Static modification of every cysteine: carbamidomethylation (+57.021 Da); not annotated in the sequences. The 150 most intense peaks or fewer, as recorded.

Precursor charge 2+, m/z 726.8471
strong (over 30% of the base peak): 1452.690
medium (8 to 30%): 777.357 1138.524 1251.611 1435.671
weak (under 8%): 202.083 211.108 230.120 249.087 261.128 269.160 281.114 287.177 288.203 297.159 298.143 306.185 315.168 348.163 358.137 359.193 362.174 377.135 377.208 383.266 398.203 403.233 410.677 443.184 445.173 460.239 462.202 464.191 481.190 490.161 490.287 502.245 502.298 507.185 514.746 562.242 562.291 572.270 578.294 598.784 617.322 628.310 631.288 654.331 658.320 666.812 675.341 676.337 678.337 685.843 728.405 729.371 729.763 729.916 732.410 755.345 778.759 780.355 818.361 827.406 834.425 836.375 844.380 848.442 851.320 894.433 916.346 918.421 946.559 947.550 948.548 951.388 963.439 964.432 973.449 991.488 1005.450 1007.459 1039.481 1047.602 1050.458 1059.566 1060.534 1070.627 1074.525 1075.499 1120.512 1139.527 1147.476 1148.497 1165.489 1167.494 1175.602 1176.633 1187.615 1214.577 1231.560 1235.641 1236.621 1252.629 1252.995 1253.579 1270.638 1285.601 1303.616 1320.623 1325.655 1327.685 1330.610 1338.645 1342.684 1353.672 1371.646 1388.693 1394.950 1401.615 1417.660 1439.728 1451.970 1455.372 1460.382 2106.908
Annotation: {"288.203": "y2", "403.233": "y3", "502.298": "y4", "617.322": "y5", "777.357": "y6", "991.488": "y7", "1138.524": "y8", "1251.611": "y9", "1338.645": "y10", "202.083": "b2", "315.168": "b3", "462.202": "b4", "676.337": "b5", "836.375": "b6", "951.388": "b7", "1050.458": "b8", "1165.489": "b9", "1074.525": "y8-CH4SO", "1120.512": "y8-H2O", "1187.615": "y9-CH4SO", "1320.623": "y10-H2O", "297.159": "b3-H2O", "298.143": "b3-NH3", "398.203": "b4-CH4SO", "445.173": "b4-NH3", "658.320": "b5-H2O", "818.361": "b6-H2O", "1147.476": "b9-H2O", "1214.577": "b10-CH4SO", "1452.690": "prec", "490.161": "internal CDVD", "562.291": "internal SIM[+15.9949]K[+86.0368]", "1139.527": "y8 M+1"}
Possible sequences:
- NSIM[+15.9949]K[+86.0368]CDVDIR [high]
PTMs: oxidation on M4 and hydroxyisobutyrylation on K5; Molecular formula: C58H101N17O22S2; Precursor error: +3.3 ppm; Explained intensity: 71%; Bonds covered: 9 of 10; Measured neutral mass: 1451.680 Da; Termini: one end was not made by the enzyme

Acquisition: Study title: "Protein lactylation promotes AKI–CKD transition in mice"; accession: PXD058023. Species: Mus musculus. Sample details: material: kidney. Cleavage enzyme: trypsin. Spectra from timsTOF Pro. Fragment m/z values are singly charged equivalents where a charge could be assigned, and as recorded otherwise.